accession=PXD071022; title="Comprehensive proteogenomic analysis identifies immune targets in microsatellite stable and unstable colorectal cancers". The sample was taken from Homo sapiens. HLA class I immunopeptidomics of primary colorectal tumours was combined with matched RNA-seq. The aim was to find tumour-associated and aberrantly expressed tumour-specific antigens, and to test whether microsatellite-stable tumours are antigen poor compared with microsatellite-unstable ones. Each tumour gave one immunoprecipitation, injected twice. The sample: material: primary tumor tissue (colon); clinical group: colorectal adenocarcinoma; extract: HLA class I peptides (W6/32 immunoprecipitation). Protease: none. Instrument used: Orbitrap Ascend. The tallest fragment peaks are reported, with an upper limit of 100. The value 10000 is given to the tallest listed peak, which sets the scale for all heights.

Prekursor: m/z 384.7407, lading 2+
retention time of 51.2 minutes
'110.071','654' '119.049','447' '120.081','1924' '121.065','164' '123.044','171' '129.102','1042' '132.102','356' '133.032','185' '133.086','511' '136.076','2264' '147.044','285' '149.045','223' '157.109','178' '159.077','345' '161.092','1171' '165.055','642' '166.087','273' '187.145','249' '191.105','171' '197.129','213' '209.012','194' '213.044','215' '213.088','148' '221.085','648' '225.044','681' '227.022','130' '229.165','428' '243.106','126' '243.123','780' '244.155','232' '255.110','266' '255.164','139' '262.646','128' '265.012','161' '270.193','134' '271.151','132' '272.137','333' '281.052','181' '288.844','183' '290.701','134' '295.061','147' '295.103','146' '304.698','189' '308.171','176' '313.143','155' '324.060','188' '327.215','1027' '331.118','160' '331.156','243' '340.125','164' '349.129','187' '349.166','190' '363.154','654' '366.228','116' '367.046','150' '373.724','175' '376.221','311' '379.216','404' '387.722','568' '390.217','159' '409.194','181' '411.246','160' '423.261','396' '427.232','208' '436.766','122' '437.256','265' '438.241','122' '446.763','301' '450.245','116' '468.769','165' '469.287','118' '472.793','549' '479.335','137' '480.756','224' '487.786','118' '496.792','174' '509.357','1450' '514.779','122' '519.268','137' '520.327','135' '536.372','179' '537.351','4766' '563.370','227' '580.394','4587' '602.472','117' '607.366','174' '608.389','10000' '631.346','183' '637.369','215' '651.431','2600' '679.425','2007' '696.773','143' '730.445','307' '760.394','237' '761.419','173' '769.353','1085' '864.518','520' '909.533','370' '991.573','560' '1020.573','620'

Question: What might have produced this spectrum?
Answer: {"RLGPLAAA": 0.95}

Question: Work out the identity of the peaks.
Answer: 161.09 = y2 | 270.19 = b2 | 304.70 = b6++ | 327.22 = b3 | 509.36 = a5 | 520.33 = b5-NH3 | 537.35 = b5 | 580.39 = a6 | 608.39 = b6 | 651.43 = a7 | 679.43 = b7

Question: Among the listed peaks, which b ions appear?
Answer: b2, b3, b5, b6 and b7.